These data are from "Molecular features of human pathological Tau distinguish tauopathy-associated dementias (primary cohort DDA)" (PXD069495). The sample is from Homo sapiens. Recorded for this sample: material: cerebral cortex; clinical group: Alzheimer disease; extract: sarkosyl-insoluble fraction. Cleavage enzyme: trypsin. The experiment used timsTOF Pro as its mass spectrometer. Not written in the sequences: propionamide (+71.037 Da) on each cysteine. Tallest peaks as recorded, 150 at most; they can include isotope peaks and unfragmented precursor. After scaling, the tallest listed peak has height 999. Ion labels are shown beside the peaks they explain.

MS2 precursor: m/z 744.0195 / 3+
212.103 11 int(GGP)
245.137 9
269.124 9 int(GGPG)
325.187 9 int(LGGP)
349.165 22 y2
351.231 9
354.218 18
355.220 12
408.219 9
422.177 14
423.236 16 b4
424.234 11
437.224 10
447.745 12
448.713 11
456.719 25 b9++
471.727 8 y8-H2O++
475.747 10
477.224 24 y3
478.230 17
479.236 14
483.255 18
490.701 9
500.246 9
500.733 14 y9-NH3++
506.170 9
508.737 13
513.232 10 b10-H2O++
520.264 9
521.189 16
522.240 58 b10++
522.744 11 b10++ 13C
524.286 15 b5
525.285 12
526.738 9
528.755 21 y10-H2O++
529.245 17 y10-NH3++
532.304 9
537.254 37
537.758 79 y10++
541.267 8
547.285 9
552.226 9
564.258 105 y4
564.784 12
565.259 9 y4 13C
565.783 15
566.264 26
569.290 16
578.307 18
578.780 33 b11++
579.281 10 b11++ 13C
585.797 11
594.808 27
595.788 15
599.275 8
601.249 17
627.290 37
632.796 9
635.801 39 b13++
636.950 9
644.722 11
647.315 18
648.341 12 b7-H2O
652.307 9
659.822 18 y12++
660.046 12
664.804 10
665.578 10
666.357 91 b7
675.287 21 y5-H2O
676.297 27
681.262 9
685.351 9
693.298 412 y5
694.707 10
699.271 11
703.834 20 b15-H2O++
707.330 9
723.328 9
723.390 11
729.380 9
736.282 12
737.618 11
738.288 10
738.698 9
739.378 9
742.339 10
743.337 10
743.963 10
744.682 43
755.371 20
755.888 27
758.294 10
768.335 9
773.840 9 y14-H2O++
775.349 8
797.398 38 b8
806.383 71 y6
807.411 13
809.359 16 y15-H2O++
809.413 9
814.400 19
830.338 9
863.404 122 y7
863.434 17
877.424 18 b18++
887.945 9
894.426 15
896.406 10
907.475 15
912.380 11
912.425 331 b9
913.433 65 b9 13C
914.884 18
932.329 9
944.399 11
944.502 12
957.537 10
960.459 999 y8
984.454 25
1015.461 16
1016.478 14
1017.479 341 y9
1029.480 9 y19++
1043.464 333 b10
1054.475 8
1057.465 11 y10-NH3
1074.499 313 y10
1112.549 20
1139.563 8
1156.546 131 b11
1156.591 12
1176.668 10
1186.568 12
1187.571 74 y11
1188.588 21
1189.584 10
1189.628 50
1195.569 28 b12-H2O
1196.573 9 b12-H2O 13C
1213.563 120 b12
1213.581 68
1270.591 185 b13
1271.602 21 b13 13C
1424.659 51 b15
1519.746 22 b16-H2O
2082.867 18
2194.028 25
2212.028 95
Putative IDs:
* TAIHTAAMDMLGGPGIESQCR (very high)
Molecular formula: C91H152N28O31S3
Mass error: +1.2 ppm
Backbone bonds with an ion: 16 of 20
Protein: Hydroxysteroid dehydrogenase-like protein 2 (HSDL2, Q6YN16)
Location: 199-219
Protein's organism: Homo sapiens
Neutral mass: 2229.037 Da
Order taken from the database: T1-A2, I3-H4, C20-R21